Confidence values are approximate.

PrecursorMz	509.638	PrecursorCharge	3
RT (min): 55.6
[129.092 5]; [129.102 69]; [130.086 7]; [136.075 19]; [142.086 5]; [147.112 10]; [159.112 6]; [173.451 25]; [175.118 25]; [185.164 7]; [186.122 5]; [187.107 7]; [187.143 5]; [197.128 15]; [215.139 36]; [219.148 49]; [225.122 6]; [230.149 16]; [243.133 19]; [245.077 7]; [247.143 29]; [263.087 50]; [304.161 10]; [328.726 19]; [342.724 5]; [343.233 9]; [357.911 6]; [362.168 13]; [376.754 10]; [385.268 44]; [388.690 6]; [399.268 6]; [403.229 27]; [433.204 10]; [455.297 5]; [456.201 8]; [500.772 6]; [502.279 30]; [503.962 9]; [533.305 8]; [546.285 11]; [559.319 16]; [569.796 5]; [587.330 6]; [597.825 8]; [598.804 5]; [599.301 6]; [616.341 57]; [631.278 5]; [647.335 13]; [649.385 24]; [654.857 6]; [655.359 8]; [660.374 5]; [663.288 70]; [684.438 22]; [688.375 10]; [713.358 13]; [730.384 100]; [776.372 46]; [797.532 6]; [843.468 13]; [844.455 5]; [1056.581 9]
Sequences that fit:
- TKLKNVINGGVVER [confident]
PTMs: none
Formula: C66H119N21O20
Backbone bonds with an ion: 10 of 13
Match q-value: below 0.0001
Observed mass: 1525.892 Da
Fragment assignments: y(1) 175.118, b(2) 230.149, y(2) 304.161, b(6)++ 342.724, b(3) 343.233, b(7)++ 399.268, y(3) 403.229, internal LKNV 455.297, precursor-NH3+++ 503.962, y(5) 559.319, y(6) 616.341, y(12)++ 649.385, b(6) 684.438, y(7)-NH3 713.358, y(7) 730.384, b(7) 797.532, y(8) 843.468, y(10) 1056.581

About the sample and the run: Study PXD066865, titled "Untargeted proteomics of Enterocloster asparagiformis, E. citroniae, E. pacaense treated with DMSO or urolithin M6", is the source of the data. Sample details: material: cell lysate; treatment: vehicle (DMSO); time: 4 h. Digestion of the proteins employed trypsin. Instrument | Orbitrap Fusion.